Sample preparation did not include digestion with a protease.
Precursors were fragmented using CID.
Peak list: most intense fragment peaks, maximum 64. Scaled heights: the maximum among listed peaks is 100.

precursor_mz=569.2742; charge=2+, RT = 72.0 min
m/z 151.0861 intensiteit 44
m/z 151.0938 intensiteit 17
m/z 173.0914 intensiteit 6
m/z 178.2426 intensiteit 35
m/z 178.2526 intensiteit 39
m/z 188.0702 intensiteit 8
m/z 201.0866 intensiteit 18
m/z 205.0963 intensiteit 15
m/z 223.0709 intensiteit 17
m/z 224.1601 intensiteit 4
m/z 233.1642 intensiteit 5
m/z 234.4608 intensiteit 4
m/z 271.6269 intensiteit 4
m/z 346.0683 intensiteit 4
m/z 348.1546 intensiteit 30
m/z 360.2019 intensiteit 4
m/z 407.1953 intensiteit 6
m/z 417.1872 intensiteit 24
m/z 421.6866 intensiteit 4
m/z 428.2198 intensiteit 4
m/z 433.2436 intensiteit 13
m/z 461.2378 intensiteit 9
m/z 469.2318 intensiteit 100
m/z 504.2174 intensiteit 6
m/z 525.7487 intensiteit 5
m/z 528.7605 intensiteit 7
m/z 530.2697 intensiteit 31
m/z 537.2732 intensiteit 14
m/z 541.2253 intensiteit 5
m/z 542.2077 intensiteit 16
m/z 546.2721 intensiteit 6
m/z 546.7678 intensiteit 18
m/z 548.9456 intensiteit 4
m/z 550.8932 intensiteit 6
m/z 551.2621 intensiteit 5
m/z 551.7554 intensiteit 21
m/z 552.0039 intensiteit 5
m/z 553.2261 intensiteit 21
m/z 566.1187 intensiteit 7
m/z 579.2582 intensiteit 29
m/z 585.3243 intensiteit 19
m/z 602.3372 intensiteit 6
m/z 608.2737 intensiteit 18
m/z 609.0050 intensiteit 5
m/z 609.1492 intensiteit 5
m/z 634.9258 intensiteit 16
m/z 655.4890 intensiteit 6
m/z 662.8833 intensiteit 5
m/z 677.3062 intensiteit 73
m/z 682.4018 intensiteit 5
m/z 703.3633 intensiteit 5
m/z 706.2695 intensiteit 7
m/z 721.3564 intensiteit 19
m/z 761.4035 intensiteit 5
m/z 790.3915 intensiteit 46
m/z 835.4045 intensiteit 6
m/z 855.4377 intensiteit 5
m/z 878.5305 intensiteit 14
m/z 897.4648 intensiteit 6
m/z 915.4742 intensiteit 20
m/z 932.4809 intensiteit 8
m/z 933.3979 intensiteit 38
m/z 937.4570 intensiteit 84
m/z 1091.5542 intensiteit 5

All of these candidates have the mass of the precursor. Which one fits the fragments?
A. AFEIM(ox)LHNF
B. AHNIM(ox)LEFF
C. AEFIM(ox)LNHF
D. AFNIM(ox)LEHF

AEFIM(ox)LNHF, candidate C.

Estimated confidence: 99%
Peaks accounted for: 173.0914 (a2), 201.0866 (b2), 348.1546 (b3), 417.1872 (y3), 433.2436 (a4), 461.2378 (b4), 469.2318 (y7++), 530.2697 (y4), 537.2732 (p-CH4SO++), 608.2737 (b5), 677.3062 (y5), 721.3564 (b6), 790.3915 (y6), 835.4045 (b7), 937.4570 (y7)